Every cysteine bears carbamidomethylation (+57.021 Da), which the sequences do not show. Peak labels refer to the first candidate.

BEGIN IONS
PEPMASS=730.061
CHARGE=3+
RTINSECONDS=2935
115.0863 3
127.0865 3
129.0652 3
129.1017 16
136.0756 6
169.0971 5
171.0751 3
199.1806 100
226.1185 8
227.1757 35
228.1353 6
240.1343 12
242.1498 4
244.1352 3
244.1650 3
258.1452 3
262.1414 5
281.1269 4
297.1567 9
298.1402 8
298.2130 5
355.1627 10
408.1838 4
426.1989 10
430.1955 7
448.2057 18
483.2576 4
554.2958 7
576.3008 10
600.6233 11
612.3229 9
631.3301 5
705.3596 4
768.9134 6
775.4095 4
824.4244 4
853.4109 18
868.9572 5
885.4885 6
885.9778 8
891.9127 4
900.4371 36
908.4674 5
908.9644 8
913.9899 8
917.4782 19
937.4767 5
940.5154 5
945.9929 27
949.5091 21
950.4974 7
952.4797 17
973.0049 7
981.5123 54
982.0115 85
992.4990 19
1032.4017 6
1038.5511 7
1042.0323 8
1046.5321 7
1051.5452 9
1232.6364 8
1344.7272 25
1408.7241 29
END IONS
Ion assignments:
m/z 262.14: y2 +DK
m/z 448.21: y4 +GE
m/z 576.30: y5 +K
m/z 853.41: y7 +NY
m/z 952.48: y8 +V
m/z 1051.55: y9 +V
m/z 1408.72: y12 +PM(+15.99)I
m/z 768.91: y13^2 +K
m/z 868.96: y15^2 +AE
m/z 917.48: y16^2 +P
m/z 945.99: y17^2 +G
m/z 981.51: y18^2 +A
m/z 227.18: b2 +II
m/z 298.21: b3 +A
m/z 129.10: y1-18
m/z 244.14: y2-18
m/z 430.20: y4-18
m/z 1344.73: y12-64
m/z 824.42: y14-18^2
m/z 908.47: y16-18^2
m/z 908.96: y16-17^2
m/z 913.99: y17-64^2
m/z 937.48: y17-17^2
m/z 949.51: y18-64^2
m/z 973.00: y18-17^2
m/z 199.18: a2
m/z 129.07: internal AG
m/z 169.10: internal PA
m/z 226.12: internal AGP
m/z 240.13: internal EK-18
m/z 242.15: internal IAG
m/z 258.15: internal EK
m/z 297.16: internal AGPA
m/z 298.14: internal PAE
m/z 355.16: internal GPAE
m/z 136.08: immonium Y
m/z 982.01: y18^2 isotope
Peptide: IIAGPAEKPM(+15.99)IVVNYKGEDK, probability 99%
Mods: oxidation on M10 | Formula: C98H162N24O30S | Monoisotopic mass: 2187.1609 Da | Measured neutral mass: 2187.161 Da | Residues the ladder does not order: A6-E7, P9-I11, N14-Y15, G17-E18, D19-K20

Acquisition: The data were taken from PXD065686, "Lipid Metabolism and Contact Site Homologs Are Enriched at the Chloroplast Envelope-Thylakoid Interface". The specimen is from Lathyrus oleraceus. Sample details: material: chloroplast membrane fraction; extract: sucrose gradient membrane fraction, in-gel tryptic digest. Proteins were cut into peptides with trypsin. The instrument was Orbitrap Eclipse.